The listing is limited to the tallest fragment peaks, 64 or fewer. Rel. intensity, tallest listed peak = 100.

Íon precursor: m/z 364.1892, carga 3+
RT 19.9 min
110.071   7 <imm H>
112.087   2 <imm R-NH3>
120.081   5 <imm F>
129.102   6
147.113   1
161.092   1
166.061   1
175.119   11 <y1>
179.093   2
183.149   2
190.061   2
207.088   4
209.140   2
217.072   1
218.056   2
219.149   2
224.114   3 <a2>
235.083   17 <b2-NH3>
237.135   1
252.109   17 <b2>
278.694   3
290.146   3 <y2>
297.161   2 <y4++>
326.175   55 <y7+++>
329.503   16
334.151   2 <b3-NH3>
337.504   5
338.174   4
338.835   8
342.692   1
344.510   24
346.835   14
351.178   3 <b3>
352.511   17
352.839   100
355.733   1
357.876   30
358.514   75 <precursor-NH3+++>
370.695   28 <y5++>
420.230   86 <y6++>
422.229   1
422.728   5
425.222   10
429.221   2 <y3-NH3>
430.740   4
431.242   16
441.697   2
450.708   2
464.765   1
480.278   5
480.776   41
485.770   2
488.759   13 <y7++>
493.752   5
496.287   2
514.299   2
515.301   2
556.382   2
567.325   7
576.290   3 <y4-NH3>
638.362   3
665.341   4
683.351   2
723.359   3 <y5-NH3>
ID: NHVFFRDR, probability 99%
PTMs: none
Elemental formula: C49H71N17O12
Monoisotopic mass: 1089.5468 Da
Precursor error: -1.0 ppm
Share of listed intensity explained: 48%
Cleavages seen: 6 of 7
Measured neutral mass: 1089.546 Da
Stretches of unproven order: F5-R6

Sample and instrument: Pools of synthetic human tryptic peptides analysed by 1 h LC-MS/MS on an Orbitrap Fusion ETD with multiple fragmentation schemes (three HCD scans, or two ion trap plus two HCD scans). Sample details: run type: standard. The fragmentation method was HCD. Source: synthetic peptides.